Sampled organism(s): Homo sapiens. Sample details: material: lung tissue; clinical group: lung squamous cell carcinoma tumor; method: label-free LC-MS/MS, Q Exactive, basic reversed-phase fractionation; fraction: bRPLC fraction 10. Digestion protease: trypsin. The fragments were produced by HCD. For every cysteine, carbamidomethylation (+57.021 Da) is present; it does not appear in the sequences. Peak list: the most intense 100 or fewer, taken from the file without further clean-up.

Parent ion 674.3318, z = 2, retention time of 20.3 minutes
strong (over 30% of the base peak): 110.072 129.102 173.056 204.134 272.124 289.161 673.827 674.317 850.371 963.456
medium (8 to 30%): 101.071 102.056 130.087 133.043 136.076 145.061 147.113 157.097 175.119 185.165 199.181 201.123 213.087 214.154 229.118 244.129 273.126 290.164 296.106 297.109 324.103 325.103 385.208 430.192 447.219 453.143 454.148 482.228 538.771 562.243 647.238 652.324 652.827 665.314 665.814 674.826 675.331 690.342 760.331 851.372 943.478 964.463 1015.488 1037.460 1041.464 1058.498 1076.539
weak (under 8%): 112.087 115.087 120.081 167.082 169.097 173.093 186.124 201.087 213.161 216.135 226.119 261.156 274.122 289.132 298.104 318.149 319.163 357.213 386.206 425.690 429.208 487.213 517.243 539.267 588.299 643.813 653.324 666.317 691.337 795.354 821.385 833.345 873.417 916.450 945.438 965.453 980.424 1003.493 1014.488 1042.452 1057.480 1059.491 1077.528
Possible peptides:
1. (carb)-EVILCKDQDGK: 0.99
PTMs: carbamylation on the N-terminus
Calculated mass: 1346.6500 Da
Error: -0.7 ppm
Matched intensity: 49%
Bonds covered: 10 of 10
Measured neutral mass: 1346.649 Da
Order not fixed by the main ion series: none
Peak assignments: [(101.071, "Imm-Q"), (102.056, "Imm-E"), (129.102, "y1-H2O"), (130.087, "y1-NH3"), (133.043, "Imm-C(cam)"), (145.061, "a1"), (147.113, "y1"), (173.056, "b1"), (185.165, "int VI-CO"), (186.124, "y2-H2O"), (204.134, "y2"), (213.161, "int VI"), (244.129, "a2"), (272.124, "b2"), (273.126, "b2 iso1"), (274.122, "int LC"), (289.132, "int CK"), (319.163, "y3"), (357.213, "a3"), (385.208, "b3"), (425.690, "y7^2"), (429.208, "y4-H2O"), (430.192, "y4-NH3"), (447.219, "y4"), (482.228, "y8^2"), (487.213, "int KDQD"), (517.243, "int LCKD"), (538.771, "y9^2"), (539.267, "y9^2 iso1"), (562.243, "y5"), (690.342, "y6"), (833.345, "y7-NH3"), (850.371, "y7"), (851.372, "y7 iso1"), (945.438, "y8-H2O"), (963.456, "y8"), (964.463, "y8 iso1"), (1076.539, "y9")]